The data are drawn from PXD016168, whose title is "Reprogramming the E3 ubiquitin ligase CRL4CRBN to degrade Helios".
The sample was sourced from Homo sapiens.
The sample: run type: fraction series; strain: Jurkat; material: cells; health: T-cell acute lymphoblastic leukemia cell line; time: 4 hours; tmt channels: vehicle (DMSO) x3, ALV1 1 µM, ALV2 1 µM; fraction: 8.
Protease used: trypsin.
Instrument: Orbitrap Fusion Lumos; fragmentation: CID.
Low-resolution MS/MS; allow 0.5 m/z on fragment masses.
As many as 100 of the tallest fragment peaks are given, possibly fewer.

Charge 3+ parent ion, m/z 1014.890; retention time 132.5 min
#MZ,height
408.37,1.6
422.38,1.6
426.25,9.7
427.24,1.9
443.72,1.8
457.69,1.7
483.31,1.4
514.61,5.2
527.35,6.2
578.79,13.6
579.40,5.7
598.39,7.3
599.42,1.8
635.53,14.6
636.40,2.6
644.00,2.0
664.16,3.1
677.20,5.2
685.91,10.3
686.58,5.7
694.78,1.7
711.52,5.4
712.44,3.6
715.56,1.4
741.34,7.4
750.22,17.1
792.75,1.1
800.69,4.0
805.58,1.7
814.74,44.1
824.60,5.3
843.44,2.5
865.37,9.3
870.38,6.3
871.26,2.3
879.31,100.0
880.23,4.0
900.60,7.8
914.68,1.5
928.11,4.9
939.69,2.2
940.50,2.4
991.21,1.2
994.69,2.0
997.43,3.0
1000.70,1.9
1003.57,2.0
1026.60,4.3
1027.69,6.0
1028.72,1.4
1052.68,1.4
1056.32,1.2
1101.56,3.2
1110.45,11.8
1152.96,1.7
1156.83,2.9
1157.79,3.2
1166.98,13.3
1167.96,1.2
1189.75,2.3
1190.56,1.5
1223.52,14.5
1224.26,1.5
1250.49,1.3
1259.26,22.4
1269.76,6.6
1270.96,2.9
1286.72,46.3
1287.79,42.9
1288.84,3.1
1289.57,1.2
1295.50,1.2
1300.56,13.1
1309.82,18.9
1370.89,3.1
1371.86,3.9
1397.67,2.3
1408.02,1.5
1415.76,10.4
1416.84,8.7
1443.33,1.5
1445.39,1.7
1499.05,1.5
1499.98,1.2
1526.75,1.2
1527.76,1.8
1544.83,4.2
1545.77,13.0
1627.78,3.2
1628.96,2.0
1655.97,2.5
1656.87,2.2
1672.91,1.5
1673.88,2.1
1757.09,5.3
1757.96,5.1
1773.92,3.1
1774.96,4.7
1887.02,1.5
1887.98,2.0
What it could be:
#1 (tmt)-K(tmt)QQAIELTQEEPYSDIIATPGPR	99%
PTMs: a TMT 6/10/11-plex tag on the N-terminus and a TMT 6/10/11-plex tag on K1
Monoisotopic mass: 3041.6439 Da
Intensity explained: 68%
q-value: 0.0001
From protein: Double-strand-break repair protein rad21 homolog (RAD21, O60216)
Residues: 605-627
Taxon: Homo sapiens
Stretches of unproven order: K1-Q3, A4-I5, P20-R23
Identified fragments:
879.31: b11²⁺
1286.72: y12
814.74: b10²⁺
1287.79: y12+i
750.22: b9²⁺
635.53: b7²⁺ or y12-NH3²⁺
1223.52: b17²⁺
578.79: b6²⁺
1166.98: b16²⁺
1300.56: b19-H2O²⁺ or b19-NH3²⁺
1110.45: b15²⁺
1415.76: y13
685.91: b8²⁺
426.25: y4
1416.84: y13+i
598.39: y6
527.35: y5
1027.69: b5
711.52: y7
824.60: y8
1757.09: b11
514.61: b5²⁺
1757.96: b11+i
1026.60: y10
1544.83: y14
1157.79: b16-H2O²⁺
1370.89: b8
1773.92: y16
1156.83: b6
843.44: b3
1189.75: y11
939.69: y9
1887.98: y17+i
427.24: y4+i
599.42: y6+i
1887.02: y17
1190.56: y11+i
1028.72: b5+i